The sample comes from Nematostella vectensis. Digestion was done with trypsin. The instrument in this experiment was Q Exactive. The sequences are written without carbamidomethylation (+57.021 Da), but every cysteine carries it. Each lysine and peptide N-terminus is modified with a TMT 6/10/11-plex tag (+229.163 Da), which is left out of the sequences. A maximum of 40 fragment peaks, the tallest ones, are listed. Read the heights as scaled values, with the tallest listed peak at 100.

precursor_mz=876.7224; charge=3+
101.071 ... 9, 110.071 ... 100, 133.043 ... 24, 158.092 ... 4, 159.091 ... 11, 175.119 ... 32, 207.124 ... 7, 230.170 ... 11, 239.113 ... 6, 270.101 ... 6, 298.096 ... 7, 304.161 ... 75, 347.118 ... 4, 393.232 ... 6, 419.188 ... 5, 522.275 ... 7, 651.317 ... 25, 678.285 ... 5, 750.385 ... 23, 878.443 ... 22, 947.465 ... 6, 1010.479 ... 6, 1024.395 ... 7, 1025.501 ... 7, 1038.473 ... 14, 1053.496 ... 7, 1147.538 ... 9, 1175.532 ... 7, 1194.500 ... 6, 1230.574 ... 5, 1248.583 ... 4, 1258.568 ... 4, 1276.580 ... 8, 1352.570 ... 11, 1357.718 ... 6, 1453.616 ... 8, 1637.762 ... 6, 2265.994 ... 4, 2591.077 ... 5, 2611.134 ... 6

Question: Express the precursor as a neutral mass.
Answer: From (m/z − 1.00728) × 3 we get 2627.145 Da.

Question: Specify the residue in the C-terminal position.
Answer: Residue: arginine (R).

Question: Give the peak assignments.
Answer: 175.119: y1 | 304.161: y2 | 419.188: y3 | 678.285: y5 | 1024.395: y7 | 1194.500: y9 | 1352.570: y11 | 1453.616: y12 | 393.232: b1 | 522.275: b2 | 651.317: b3 | 750.385: b4 | 878.443: b5 | 1038.473: b6 | 1175.532: b7 | 1276.580: b8 | 158.092: y1-NH3 | 1258.568: b8-H2O | 1010.479: a6 | 1147.538: a7 | 1248.583: a8 | 239.113: internal HT | 270.101: internal CH-CO | 298.096: internal CH | 347.118: internal CW | 101.071: Q immonium | 110.071: H immonium | 133.043: C(cam) immonium | 159.091: W immonium | 230.170: cleaved tag

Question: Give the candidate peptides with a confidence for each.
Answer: YEEVQCHTGTGLCWCVDER
Confidence: secure

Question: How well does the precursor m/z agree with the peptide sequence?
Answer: Referenced to the computed m/z of 876.7208, the error is +1.8 ppm.

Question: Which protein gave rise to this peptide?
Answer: Thyroglobulin type-1 domain-containing protein (NEMVEDRAFT_v1g85342, A7RL43), residues 83 to 101.

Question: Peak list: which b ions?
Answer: b1, b2, b3, b4, b5, b6, b7 and b8.

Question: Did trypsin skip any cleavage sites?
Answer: No.